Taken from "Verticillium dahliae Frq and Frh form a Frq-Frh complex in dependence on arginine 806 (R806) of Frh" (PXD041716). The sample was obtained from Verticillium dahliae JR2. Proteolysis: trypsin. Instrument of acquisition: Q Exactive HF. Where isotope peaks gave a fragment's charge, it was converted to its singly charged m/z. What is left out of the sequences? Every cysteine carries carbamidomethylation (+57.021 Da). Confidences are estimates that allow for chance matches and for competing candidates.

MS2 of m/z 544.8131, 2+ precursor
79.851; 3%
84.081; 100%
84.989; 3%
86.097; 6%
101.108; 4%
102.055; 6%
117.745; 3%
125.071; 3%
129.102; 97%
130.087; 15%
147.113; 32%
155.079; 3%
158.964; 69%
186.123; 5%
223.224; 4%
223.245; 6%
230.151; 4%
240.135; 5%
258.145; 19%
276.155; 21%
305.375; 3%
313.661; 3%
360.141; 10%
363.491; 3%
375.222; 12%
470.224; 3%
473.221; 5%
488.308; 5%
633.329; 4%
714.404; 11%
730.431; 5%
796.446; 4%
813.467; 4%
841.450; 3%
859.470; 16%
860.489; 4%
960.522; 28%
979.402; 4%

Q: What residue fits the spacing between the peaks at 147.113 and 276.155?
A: Spacing 129.042 -> glutamate (E), residue mass 129.043.

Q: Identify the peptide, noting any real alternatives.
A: KTEELLVEK
Assignment confidence: almost certain

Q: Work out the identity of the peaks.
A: 84.08 is imm. K-17; 86.10 is imm. L/I; 101.11 is a1; 102.06 is imm. E; 129.10 is y1-18; 130.09 is y1-17; 147.11 is y1; 230.15 is b2; 258.15 is y2-18; 276.16 is y2; 360.14 is internal TEE; 375.22 is y3; 470.22 is b4-18; 473.22 is internal TEEL; 488.31 is y4; 714.40 is b6; 730.43 is y6; 796.45 is b7-17; 813.47 is b7; 841.45 is y7-18; 859.47 is y7; 960.52 is y8

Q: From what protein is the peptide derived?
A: NmrA-like domain-containing protein (BJF96_g5668, A0AA45ALQ7), residues 125 to 133 (other genes whose proteins hold it: 1).

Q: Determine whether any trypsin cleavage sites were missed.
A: Number missed: 1, directly after K1.

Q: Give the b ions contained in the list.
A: b2, b6 and b7.